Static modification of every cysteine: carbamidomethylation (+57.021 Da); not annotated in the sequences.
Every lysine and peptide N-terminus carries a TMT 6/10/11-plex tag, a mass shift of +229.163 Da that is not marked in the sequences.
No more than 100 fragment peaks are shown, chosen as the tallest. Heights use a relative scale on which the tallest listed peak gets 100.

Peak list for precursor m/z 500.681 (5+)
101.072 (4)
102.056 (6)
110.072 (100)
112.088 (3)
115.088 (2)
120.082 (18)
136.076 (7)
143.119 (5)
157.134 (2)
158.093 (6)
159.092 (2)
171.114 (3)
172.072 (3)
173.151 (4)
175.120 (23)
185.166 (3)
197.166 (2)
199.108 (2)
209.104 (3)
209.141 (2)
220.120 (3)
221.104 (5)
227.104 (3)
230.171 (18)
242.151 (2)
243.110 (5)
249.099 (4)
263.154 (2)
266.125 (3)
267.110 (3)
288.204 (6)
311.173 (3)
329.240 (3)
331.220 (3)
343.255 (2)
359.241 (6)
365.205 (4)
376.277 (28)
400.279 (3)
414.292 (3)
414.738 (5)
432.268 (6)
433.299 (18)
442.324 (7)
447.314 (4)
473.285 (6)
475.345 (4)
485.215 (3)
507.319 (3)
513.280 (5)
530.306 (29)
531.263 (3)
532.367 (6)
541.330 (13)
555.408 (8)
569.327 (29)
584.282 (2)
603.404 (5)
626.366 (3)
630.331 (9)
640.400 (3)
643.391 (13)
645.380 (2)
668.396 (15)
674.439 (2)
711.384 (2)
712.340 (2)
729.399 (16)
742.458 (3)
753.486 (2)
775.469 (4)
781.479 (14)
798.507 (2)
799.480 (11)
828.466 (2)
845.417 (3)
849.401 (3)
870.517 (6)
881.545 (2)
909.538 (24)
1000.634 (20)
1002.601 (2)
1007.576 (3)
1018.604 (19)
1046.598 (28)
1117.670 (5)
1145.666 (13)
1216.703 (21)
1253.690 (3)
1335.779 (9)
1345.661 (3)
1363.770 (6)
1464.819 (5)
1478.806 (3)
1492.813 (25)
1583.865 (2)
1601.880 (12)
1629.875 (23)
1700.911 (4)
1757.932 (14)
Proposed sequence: TTHVIQHVAFEHAGVIGNALR
Certainty: very strong, 99%
Elemental formula: C109[13C]4H180N33[15N]O30
Calculated mass: 2498.3709 Da
Cleavages seen: 20 of 20
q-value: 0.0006
Matched peaks: 175.120: y1 +R, 288.204: y2 +L, 359.241: y3 +A, 473.285: y4 +N, 530.306: y5 +G, 643.391: y6 +I, 742.458: y7 +V, 799.480: y8 +G, 870.517: y9 +A, 1007.576: y10 +H, 331.220: b1 +T, 432.268: b2 +T, 569.327: b3 +H, 668.396: b4 +V, 781.479: b5 +I, 909.538: b6 +Q, 1046.598: b7 +H, 1145.666: b8 +V, 1216.703: b9 +A, 1363.770: b10 +F, 1492.813: b11 +E, 1629.875: b12 +H, 1700.911: b13 +A, 1757.932: b14 +G, 158.093: y1-17, 513.280: y5-17, 626.366: y6-17, 541.330: a3, 640.400: a4, 753.486: a5, 881.545: a6, 1018.604: a7, 1117.670: a8, 1335.779: a10, 1464.819: a11, 1601.880: a12, 143.119: VA-28 internal, 171.114: VA internal, 172.072: GN internal, 209.104: HA internal, 242.151: IQ internal, 243.110: GNA internal, 249.099: EH-18 internal, 266.125: QH internal, 267.110: EH internal, 485.215: AFEH internal, 101.072: imm Q, 102.056: imm E, 110.072: imm H, 112.088: imm R-17, 120.082: imm F, 230.171: tag ion

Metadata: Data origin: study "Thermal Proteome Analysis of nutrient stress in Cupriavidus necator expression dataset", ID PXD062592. Source species: Cupriavidus necator H16. The study examines how Cupriavidus necator H16 responds to nitrogen limitation, which induces PHA bioplastic production. Cells were grown 48 h in minimal gluconate medium with full or limited ammonium. They were compared by expression proteomics and by TMT-labelled thermal proteome profiling of intact cells across a heat gradient. Sample details: strain: H16; material: cells. Enzyme used for proteolysis: trypsin. Instrument = Q Exactive. Processing: isotope clusters collapsed and converted to charge 1; other peaks left as measured.